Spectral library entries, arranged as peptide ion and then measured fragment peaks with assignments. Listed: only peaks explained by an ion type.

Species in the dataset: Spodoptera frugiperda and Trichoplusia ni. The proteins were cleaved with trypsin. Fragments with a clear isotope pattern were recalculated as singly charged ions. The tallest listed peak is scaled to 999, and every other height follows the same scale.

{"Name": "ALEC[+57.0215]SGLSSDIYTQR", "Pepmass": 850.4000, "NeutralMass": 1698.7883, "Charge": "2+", "Mz": [133.043, 136.076, 157.134, 175.119, 185.129, 201.123, 258.144, 290.081, 305.091, 314.171, 404.227, 474.200, 567.289, 680.370, 795.397, 882.431, 969.463, 1082.548, 1139.570, 1226.602, 1386.625], "h": [234, 210, 552, 415, 515, 116, 165, 128, 111, 148, 180, 138, 264, 613, 98, 327, 999, 182, 559, 501, 282], "annotation": ["immonium C(cam)", "immonium Y", "a2", "y1", "b2", "internal LS", "internal SGL", "internal EC[+57.0215]", "internal C[+57.0215]SG", "b3", "y3", "b4", "y4", "y5", "y6", "y7", "y8", "y9", "y10", "y11", "y12"]}
ID confidence: very high, 99%

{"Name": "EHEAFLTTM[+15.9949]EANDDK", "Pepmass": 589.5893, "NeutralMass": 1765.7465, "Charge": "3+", "Mz": [110.072, 120.081, 129.102, 130.086, 147.113, 201.087, 215.139, 249.098, 262.140, 267.109, 277.085, 377.165, 378.139, 396.150, 449.178, 467.189, 562.247, 568.251, 586.262, 596.245, 614.256, 673.276, 691.290, 699.348, 727.341, 774.326, 810.375, 838.325, 875.375, 939.379], "h": [558, 669, 901, 527, 720, 135, 199, 768, 999, 753, 162, 188, 418, 448, 698, 501, 635, 134, 179, 386, 800, 209, 621, 139, 390, 457, 159, 351, 223, 216], "annotation": ["immonium H", "immonium F", "y1-H2O", "y1-NH3", "y1", "internal EA", "internal LT", "b2-H2O", "y2", "b2", "internal M[+15.9949]E", "y3", "b3-H2O", "b3", "b4-H2O", "b4", "y5", "y10-H2O++", "a5", "b5-H2O", "b5", "y6-H2O", "y6", "a6", "b6", "y7-CH4SO", "b7-H2O", "y7", "y8-CH4SO", "y8"]}
ID confidence: very high, 99%

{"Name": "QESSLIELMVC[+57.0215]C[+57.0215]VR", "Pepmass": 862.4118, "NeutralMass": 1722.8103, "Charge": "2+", "Mz": [173.128, 175.119, 183.113, 201.123, 215.139, 230.113, 240.098, 241.082, 243.132, 258.108, 327.129, 328.112, 345.140, 414.162, 415.144, 417.194, 434.217, 594.246, 693.315, 824.351, 1049.465, 1066.483, 1179.567, 1292.647, 1379.686, 1466.716], "h": [293, 434, 96, 222, 111, 209, 210, 203, 110, 287, 129, 83, 97, 113, 111, 90, 82, 241, 292, 428, 105, 999, 793, 97, 188, 330], "annotation": ["internal SL-CO", "y1", "internal SL-H2O", "internal SL", "internal IE-CO", "a2", "b2-H2O", "b2-NH3", "internal IE", "b2", "b3-H2O", "b3-NH3", "b3", "b4-H2O", "b4-NH3", "y3-NH3", "y3", "y4", "y5", "y6", "y8-NH3", "y8", "y9", "y10", "y11", "y12"]}
ID confidence: very high, 99%

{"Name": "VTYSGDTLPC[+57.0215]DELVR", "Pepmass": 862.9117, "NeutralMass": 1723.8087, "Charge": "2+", "Mz": [133.043, 136.076, 173.129, 175.119, 183.113, 201.123, 215.139, 223.108, 233.092, 237.123, 251.103, 260.087, 265.118, 274.103, 274.187, 346.176, 361.135, 373.118, 387.271, 423.150, 444.715, 502.159, 516.314, 615.244, 631.343, 714.312, 791.372, 871.400, 888.424, 1001.507, 1102.556, 1217.583, 1274.604, 1361.639, 1524.702], "h": [32, 652, 105, 203, 64, 120, 28, 42, 21, 85, 77, 31, 44, 26, 28, 89, 49, 41, 49, 59, 31, 34, 167, 33, 31, 22, 42, 48, 999, 141, 186, 75, 182, 95, 33], "annotation": ["immonium C(cam)", "immonium Y", "a2", "y1", "b2-H2O", "b2", "internal TL", "internal YS-CO", "internal YS-H2O", "internal TY-CO", "internal YS", "internal SGD", "internal TY", "internal GDT", "y2", "b3-H2O", "internal SGDT", "internal PC[+57.0215]D", "y3", "internal YSGD", "y7++", "internal PC[+57.0215]DE", "y4", "internal PC[+57.0215]DEL", "y5", "internal PC[+57.0215]DELV", "y6", "y7-NH3", "y7", "y8", "y9", "y10", "y11", "y12", "y13"]}
ID confidence: very high, 99%